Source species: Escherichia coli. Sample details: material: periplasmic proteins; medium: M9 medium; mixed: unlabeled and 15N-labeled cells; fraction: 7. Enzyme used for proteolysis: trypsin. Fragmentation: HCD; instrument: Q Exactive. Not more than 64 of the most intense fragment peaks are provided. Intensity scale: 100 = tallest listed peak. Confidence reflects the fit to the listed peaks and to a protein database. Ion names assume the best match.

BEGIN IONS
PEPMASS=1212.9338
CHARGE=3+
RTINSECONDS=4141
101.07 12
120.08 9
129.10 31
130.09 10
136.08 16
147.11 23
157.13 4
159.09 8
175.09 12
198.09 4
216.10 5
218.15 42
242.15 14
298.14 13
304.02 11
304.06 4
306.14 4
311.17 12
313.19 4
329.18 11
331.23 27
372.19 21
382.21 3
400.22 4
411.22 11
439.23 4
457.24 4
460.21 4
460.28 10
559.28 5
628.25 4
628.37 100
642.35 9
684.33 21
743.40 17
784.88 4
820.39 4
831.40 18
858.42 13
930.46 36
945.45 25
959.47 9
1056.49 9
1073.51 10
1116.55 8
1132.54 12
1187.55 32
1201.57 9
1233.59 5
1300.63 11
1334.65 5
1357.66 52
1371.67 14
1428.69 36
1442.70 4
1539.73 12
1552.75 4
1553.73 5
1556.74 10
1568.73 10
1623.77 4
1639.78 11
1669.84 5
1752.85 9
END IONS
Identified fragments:
immonium Q 101.07
immonium F 120.08
y1-H2O 129.10
y1-NH3 130.09
immonium Y 136.08
y1 147.11
immonium W 159.09
internal-QS-H2O 198.09
internal-QS 216.10
y2 218.15
internal-LQ 242.15
b6-H2O++ 298.14
internal-YAA 306.14
internal-LQS-H2O 311.17
internal-ALQ 313.19
internal-LQS 329.18
y3 331.23
b3 372.19
internal-ALQS 400.22
internal-PAEI 411.22
internal-QSLQ 457.24
y4 460.28
internal-PSGAFV 559.28
y6 628.37
b7 684.33
y7 743.40
b14++ 784.88
b15++ 820.39
b8 831.40
y8 858.42
b9 930.46
y9 945.45
y10-NH3 1056.49
y10 1073.51
b10 1132.54
y11 1187.55
b11 1233.59
y12 1300.63
b12 1334.65
y13 1357.66
y14 1428.69
y15-NH3 1539.73
b29++ 1553.73
y15 1556.74
b14 1568.73
b15 1639.78
y16 1669.84
b16 1752.85
First choice: KQDPSGAFVW[Oxidation]TTYAALQSLQAGLNQSDDPAEIAK
Certainty: 75%
Measured neutral mass: 3635.780 Da